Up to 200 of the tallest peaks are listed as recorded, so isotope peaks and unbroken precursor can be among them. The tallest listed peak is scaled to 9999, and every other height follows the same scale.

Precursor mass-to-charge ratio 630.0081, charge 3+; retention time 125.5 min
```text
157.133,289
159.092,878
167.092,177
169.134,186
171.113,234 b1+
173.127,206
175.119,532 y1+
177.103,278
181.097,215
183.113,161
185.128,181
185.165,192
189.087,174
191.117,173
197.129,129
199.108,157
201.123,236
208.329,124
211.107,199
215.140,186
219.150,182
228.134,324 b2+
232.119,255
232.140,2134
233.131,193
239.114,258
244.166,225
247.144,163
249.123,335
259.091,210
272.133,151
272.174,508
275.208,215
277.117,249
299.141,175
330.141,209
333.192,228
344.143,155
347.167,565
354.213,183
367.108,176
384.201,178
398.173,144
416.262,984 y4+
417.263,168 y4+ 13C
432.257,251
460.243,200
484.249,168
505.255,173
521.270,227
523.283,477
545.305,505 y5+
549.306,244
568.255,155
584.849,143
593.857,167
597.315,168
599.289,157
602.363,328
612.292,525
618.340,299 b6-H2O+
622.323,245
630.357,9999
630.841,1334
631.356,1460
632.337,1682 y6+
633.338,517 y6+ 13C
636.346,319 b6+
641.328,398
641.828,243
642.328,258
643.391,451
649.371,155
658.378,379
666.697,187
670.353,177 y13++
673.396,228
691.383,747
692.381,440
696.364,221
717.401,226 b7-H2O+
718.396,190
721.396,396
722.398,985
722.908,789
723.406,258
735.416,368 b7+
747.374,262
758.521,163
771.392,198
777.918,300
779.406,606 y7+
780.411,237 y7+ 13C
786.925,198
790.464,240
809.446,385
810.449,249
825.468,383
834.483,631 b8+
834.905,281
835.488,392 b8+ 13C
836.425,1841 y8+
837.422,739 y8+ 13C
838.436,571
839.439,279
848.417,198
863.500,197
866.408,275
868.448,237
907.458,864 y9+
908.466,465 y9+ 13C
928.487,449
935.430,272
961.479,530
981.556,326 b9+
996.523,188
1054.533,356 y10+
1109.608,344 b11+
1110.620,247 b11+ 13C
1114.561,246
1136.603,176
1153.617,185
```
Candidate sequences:
1. [Carbamidomethyl]-IGAIHSVVFAGFSEGALR | likely, 75%
2. [Carbamidomethyl]-LGAIHSVVFAGFSEGALR | long shot, 10%
3. other | long shot, 15%
Mass alone cannot separate the I and L versions.
Measured neutral mass: 1887.002 Da

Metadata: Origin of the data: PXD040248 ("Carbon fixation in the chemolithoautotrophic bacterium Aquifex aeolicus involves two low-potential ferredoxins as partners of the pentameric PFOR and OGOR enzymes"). Biological source: Aquifex aeolicus. Recorded for this sample: strain: VF5; material: cells; medium: SME mineral medium with H2/CO2 and thiosulfate; time: late exponential phase; extract: soluble fraction. Digestion: trypsin. MS2 spectra: HCD, acquired on Q Exactive.